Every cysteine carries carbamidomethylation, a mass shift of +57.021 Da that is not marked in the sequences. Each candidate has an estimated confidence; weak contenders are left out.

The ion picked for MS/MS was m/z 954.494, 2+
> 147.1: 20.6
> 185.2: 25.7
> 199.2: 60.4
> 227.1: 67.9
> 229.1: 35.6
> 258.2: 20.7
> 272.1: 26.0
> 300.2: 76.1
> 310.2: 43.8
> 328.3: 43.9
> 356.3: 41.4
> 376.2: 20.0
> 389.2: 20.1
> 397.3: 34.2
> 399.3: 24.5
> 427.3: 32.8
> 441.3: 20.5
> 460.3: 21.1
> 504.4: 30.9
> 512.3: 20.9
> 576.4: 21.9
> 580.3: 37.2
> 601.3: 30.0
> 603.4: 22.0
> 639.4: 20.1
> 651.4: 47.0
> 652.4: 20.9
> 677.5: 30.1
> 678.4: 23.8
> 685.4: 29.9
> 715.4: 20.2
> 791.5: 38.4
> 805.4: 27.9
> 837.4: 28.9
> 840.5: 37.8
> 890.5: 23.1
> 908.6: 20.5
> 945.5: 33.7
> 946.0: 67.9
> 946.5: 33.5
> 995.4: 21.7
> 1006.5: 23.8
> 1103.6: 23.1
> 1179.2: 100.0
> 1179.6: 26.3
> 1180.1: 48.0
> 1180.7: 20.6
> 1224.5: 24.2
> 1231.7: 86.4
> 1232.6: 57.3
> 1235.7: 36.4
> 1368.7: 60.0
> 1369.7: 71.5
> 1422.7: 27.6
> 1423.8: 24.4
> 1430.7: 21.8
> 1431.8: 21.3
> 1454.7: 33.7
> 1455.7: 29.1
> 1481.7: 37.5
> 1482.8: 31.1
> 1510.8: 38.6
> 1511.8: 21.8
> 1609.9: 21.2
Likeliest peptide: EVVVLHGASYVDELSYK
Estimated confidence: 99%
Elemental formula: C87H134N20O28
Monoisotopic mass: 1906.9676 Da
Intensity explained: 35%
Backbone bonds with an ion: 10 of 16
Protein: Oxidoreductase FAD/NAD(P)-binding domain protein (Nmar_0267, A9A335)
Organism: Nitrosopumilus maritimus
Residues the ladder does not order: E1-V2, G7-A8, S9-D12, E13-L14
Explained peaks: 1231.7 [y11]; 300.2 [a3]; 1368.7 [y12]; 1232.6 [y11 13C]; 328.3 [b3]; 310.2 [y2]; 840.5 [y15(2+)]; 1481.7 [y13]; 229.1 [b2]; 397.3 [y3]; 945.5 [precursor-H2O(2+)]; 427.3 [b4]; 1482.8 [y13 13C]; 677.5 [b6]; 805.4 [b8]; 399.3 [a4]; 1103.6 [y9]; 512.3 [a5]; 147.1 [y1]; 639.4 [y5]

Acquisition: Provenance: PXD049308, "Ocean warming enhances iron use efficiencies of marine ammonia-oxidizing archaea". Taxon: Nitrosopumilus maritimus SCM1. Sample details: strain: SCM1; material: whole cells; medium: trace metal clean medium with 1 mM ammonia. The digest was prepared with trypsin. Instrument of acquisition: Orbitrap Fusion. Low-resolution MS/MS; allow 0.5 m/z on fragment masses.